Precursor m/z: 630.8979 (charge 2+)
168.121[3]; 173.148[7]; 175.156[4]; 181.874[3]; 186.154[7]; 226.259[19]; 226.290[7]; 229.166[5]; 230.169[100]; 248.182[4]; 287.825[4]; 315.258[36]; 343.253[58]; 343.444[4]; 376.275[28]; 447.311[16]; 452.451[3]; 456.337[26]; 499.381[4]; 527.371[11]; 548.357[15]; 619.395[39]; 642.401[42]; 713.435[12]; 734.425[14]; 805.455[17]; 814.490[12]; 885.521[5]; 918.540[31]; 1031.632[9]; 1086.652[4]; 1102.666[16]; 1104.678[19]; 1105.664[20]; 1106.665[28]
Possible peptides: {"[+229.1629]-ILADATAK[+229.1629]": 0.99}
Modified residues: a TMT 6/10/11-plex tag on the N-terminus and a TMT 6/10/11-plex tag on K8 | Share of listed intensity explained: 74% | Bonds covered: 7 of 7 | Precursor neutral mass: 1259.781 Da | Order not shown by the fragments: none
Matched peaks:
mz,ion
230.17,intact tag
315.26,a1
343.25,b1
376.28,y1
447.31,y2
456.34,b2
499.38,a3
527.37,b3
548.36,y3
619.40,y4
642.40,b4
713.44,b5
734.43,y5
805.46,y6
814.49,b6
885.52,b7
918.54,y7

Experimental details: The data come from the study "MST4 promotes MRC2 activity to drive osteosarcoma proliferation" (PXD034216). The specimen is from Homo sapiens. Sample details: strain: SaOS-2; material: osteosarcoma cells; tmt mix: MST4 overexpression and empty vector control, three replicates each. Proteolytic enzyme: trypsin. Fragmentation was carried out by HCD, with Orbitrap Fusion as the instrument.